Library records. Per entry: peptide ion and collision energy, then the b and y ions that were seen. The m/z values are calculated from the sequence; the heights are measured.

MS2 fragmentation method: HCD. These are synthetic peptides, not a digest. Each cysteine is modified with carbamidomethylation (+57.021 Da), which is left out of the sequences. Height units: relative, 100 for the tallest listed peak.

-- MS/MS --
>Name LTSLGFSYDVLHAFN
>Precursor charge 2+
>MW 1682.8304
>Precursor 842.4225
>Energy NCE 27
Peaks
(133.061,14) [y1]
(215.139,46) [b2]
(280.129,13) [y2]
(302.171,27) [b3]
(351.166,5) [y3]
(415.255,11) [b4]
(472.277,13) [b5]
(488.225,52) [y4]
(533.254,1) [y9^2]
(601.309,33) [y5]
(606.788,3) [y10^2]
(619.345,9) [b6]
(635.299,2) [y11^2]
(667.343,3) [b12^2]
(691.841,7) [y12^2]
(700.378,17) [y6]
(702.862,9) [b13^2]
(706.377,4) [b7]
(735.357,10) [y13^2]
(776.396,4) [b14^2]
(785.880,6) [y14^2]
(815.405,26) [y7]
(869.440,2) [b8]
(978.468,31) [y8]
(984.467,2) [b9]
(1065.500,78) [y9]
(1083.536,2) [b10]
(1212.568,37) [y10]
(1269.590,100) [y11]
(1333.679,3) [b12]
(1382.674,13) [y12]
(1404.716,4) [b13]
(1469.706,26) [y13]
(1551.784,2) [b14]
(1570.754,3) [y14]

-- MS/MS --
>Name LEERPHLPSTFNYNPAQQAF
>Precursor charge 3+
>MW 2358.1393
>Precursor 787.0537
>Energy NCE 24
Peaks
(166.086,25) [y1]
(237.123,20) [y2]
(243.134,1) [b2]
(365.182,12) [y3]
(381.698,1) [b6^2]
(438.240,4) [b7^2]
(486.767,1) [b8^2]
(493.241,4) [y4]
(528.278,2) [b4]
(530.283,2) [b9^2]
(580.807,2) [b10^2]
(654.341,3) [b11^2]
(661.330,15) [y6]
(711.362,13) [b12^2]
(762.389,3) [b6]
(775.373,3) [y7]
(792.894,16) [b13^2]
(849.915,100) [b14^2]
(875.473,13) [b7]
(898.442,5) [b15^2]
(933.960,53) [b16^2]
(938.437,1) [y8]
(972.526,1) [b8]
(997.990,43) [b17^2]
(1052.480,1) [y9]
(1059.014,1) [y18^2]
(1062.019,30) [b18^2]
(1097.537,14) [b19^2]
(1160.606,1) [b10]
(1307.674,1) [b11]
(1421.717,1) [b12]
(1484.680,1) [y13]
(1584.781,1) [b13]
(1698.823,1) [b14]

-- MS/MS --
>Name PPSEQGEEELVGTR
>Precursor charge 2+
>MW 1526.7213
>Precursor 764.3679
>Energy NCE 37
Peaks
(175.119,25) [y1]
(195.113,12) [b2]
(276.167,5) [y2]
(282.145,14) [b3]
(333.188,42) [y3]
(411.187,23) [b4]
(432.257,24) [y4]
(539.246,10) [b5]
(545.341,37) [y5]
(559.278,1) [y10^2]
(596.267,2) [b6]
(667.315,1) [y12^2]
(674.383,31) [y6]
(715.842,38) [y13^2]
(725.310,7) [b7]
(803.426,41) [y7]
(854.353,6) [b8]
(932.468,18) [y8]
(983.395,15) [b9]
(989.490,100) [y9]
(1096.479,9) [b10]
(1117.548,39) [y10]
(1195.548,3) [b11]
(1246.591,29) [y11]
(1333.623,67) [y12]
(1430.676,41) [y13]

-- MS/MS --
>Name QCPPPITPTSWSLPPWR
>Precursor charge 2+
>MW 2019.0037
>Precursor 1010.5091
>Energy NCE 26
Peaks
(289.096,6) [b2]
(386.149,1) [b3]
(483.202,1) [b4]
(555.304,9) [y4]
(769.412,1) [y13^2]
(817.938,7) [y14^2]
(866.464,100) [y15^2]
(946.480,3) [y16^2]
(992.487,4) [b9]
(1226.632,9) [y10]
(1327.679,4) [y11]
(1537.816,1) [y13]
(1731.922,1) [y15]

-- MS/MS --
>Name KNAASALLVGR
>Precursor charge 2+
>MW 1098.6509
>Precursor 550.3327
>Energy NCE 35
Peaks
(175.119,9) [y1]
(232.140,8) [y2]
(243.145,9) [b2]
(314.182,12) [b3]
(331.209,9) [y3]
(385.219,5) [b4]
(444.293,13) [y4]
(472.251,2) [b5]
(543.289,2) [b6]
(557.377,16) [y5]
(628.414,21) [y6]
(656.373,2) [b7]
(715.446,62) [y7]
(769.457,2) [b8]
(786.483,49) [y8]
(857.520,78) [y9]
(868.525,2) [b9]
(971.563,100) [y10]

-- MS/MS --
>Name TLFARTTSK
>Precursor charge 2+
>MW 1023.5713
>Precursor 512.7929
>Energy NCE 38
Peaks
(147.113,10) [y1]
(215.139,19) [b2]
(234.145,7) [y2]
(332.193,1) [y6^2]
(335.193,2) [y3]
(362.207,1) [b3]
(405.727,9) [y7^2]
(436.240,4) [y4]
(462.269,7) [y8^2]
(589.346,2) [b5]
(592.341,5) [y5]
(663.378,26) [y6]
(690.393,2) [b6]
(791.441,2) [b7]
(810.447,100) [y7]
(878.473,2) [b8]
(923.531,7) [y8]